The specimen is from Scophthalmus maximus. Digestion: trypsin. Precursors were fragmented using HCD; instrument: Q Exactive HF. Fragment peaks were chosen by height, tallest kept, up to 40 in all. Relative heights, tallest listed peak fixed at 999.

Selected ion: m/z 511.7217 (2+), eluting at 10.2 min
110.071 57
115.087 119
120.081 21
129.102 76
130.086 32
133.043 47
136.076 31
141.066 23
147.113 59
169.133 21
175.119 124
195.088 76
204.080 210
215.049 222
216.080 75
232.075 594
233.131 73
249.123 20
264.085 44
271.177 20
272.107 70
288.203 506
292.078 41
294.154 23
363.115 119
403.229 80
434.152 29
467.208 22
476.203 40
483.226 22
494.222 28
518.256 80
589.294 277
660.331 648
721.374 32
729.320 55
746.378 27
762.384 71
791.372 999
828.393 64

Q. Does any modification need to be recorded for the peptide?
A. Yes. Mods: carbamidomethylation on C2.

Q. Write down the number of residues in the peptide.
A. Number of residues: 9.

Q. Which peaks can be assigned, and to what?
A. [(175.119, "y1"), (288.203, "y2"), (403.229, "y3"), (518.256, "y4"), (589.294, "y5"), (660.331, "y6"), (791.372, "y7"), (476.203, "y8 2+"), (232.075, "b2"), (363.115, "b3"), (434.152, "b4"), (271.177, "y2-NH3"), (204.080, "a2"), (264.085, "int(C(cam)M-CO)"), (292.078, "int(C(cam)M)"), (133.043, "immonium C(cam)")]

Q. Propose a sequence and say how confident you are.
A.
  AC(cam)MAADDIR (firm, 99%)

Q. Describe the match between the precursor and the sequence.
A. We calculate m/z 511.7233, so the error is -3.2 ppm.

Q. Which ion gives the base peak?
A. The annotation at m/z 791.372 is y7, which stands for the last 7 residues (MAADDIR), charge 1+.